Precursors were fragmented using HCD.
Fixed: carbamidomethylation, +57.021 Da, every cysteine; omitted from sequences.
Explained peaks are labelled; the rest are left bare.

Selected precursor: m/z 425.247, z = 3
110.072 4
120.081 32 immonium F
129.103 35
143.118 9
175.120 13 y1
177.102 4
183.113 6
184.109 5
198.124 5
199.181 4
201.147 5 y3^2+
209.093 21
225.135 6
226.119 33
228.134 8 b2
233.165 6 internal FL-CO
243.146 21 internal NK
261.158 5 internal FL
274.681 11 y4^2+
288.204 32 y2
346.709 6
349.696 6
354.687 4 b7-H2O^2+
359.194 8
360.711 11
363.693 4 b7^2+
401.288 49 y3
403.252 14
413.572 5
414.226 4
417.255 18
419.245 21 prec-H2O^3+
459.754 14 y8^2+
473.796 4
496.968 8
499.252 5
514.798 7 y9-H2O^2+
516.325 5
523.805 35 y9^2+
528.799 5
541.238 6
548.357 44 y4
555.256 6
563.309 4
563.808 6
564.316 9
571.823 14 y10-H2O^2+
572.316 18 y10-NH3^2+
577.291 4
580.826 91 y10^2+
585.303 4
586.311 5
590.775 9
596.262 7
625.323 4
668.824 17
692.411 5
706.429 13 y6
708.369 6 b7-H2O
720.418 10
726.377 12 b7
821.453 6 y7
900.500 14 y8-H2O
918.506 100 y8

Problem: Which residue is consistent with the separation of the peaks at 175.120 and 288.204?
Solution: The gap amounts to 113.084; the matching residue is leucine or isoleucine (L/I) at residue mass 113.084.

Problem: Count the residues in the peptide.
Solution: 11 residues in total.

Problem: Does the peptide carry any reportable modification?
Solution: No, nothing to report.

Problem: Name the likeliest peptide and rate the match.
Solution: INKPDGTFLLR (0.99)

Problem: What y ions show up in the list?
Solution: y1, y2, y3, y4, y6, y7, y8, y9 and y10.